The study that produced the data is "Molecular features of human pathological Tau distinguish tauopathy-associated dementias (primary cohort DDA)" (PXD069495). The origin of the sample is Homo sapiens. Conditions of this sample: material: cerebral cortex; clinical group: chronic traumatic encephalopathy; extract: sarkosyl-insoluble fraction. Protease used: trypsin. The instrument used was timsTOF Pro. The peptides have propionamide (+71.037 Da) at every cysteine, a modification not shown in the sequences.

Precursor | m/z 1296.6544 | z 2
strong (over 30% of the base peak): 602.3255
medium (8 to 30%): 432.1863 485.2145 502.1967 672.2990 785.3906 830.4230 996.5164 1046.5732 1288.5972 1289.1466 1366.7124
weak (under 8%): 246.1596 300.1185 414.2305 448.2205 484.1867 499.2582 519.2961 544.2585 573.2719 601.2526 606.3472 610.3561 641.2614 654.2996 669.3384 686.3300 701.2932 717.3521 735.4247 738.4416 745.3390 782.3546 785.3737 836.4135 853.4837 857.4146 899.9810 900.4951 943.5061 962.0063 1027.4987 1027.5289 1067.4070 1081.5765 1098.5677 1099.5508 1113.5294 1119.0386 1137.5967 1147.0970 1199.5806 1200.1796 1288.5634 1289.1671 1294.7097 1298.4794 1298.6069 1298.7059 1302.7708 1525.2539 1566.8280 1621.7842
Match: PSDMAVALLEAQAGTGHIIDPATSAR (0.99)
Chemical formula: C110H182N32O38S
Calculated mass: 2591.3014 Da
Mass error: -2.7 ppm
Share of listed intensity explained: 49%
Bonds covered: 15 of 25
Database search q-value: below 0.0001
Protein's organism: Homo sapiens
Observed mass: 2591.294 Da
Cleavage: one end was not made by the enzyme
Stretches of unproven order: P1-D3, L9-E10, A13-T15, G16-H17, P21-S24, A25-R26
Peak assignments:
ion	m/z
y(2)	246.1596
y(6)	602.3255
y(7)	717.3521
y(8)	830.4230
y(9)	943.5061
y(11)	1137.5967
y(14)	1366.7124
y(20)++	996.5164
y(22)++	1081.5765
y(23)++	1147.0970
b(3)	300.1185
b(5)	502.1967
b(7)	672.2990
b(8)	785.3906
b(10)	1027.4987
b(11)	1098.5677
b(5)-H2O	484.1867
b(7)-H2O	654.2996